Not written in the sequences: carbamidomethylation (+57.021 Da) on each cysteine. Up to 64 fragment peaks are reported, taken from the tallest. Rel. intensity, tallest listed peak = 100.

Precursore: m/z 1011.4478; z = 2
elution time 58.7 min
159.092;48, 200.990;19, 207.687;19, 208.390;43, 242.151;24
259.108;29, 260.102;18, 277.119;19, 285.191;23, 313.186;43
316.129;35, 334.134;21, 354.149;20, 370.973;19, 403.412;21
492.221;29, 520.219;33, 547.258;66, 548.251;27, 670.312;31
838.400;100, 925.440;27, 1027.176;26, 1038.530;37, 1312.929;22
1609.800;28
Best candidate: [Acetyl]-FSGWYDADLSPAGHEEAK
Probability: 0.40
Runners-up: something unlisted (0.60)
Precursor neutral mass: 2020.881 Da
Peak assignments:
159.092	imm W
259.108	b2-H2O+
277.119	b2+
316.129	b3-H2O+
334.134	b3+
492.221	a4+
520.219	b4+
670.312	y6+
838.400	y8+
925.440	y9+
1038.530	y10+

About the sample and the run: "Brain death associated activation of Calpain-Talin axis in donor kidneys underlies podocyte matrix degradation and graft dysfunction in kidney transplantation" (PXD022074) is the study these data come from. The material is from Homo sapiens. Sample conditions: run type: fraction series; material: kidney cortex biopsy, pooled; fraction: gel slice 18. The proteins had been digested by trypsin. For these measurements the instrument was Q Exactive HF.